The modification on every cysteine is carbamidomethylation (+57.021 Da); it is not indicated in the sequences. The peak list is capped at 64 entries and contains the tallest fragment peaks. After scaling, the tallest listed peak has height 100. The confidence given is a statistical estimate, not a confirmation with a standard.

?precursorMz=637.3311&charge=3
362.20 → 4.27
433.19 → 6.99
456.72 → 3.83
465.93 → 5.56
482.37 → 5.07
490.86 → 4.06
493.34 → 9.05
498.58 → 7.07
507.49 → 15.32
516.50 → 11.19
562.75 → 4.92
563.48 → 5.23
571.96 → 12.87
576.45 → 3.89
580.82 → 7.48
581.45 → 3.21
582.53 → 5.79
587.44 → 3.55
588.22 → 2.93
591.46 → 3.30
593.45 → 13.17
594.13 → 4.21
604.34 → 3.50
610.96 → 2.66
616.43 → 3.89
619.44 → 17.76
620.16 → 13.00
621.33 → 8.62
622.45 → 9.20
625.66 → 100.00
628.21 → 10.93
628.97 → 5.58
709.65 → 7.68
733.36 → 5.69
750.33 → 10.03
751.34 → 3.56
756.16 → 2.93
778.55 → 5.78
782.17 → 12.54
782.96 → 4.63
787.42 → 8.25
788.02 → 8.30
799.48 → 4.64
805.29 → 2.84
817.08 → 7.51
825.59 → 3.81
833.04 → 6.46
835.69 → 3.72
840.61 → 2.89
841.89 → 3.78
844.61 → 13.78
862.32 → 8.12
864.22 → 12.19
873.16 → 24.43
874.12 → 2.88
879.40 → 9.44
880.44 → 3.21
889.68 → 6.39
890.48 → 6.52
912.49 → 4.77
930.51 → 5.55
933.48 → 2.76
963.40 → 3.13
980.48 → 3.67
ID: EILHLPNLTEEQRNGF
Probability correct: 99%
Mods: none
Chemical formula: C84H132N24O27
Monoisotopic mass: 1908.9694 Da
Mass error: +1.1 ppm
Intensity explained: 32%
Bond coverage: 7 of 15
Protein match: Immunoglobulin G-binding protein A (spa, P38507)
Order taken from the database: E1-L8, Q12-R13
Peaks accounted for: {"y5": 621.33, "y6": 750.33, "y7": 879.40, "y8": 980.48, "y8 2+": 490.86, "b8": 930.51, "b9 2+": 516.50, "b10 2+": 580.82, "b13 2+": 787.42, "b14 2+": 844.61, "b15 2+": 873.16, "y6-NH3": 733.36, "y7-NH3": 862.32, "b7-H2O": 799.48, "b9-H2O 2+": 507.49, "b10-H2O 2+": 571.96, "y4 or b4": 493.34, "y6 13C": 751.34, "y7 13C": 880.44}

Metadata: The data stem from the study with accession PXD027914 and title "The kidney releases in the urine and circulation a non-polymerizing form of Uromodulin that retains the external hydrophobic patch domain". The sample was prepared from Homo sapiens. Enzyme used for proteolysis: chymotrypsin. The experiment used CID for fragmentation. Low-resolution MS/MS; allow 0.5 m/z on fragment masses.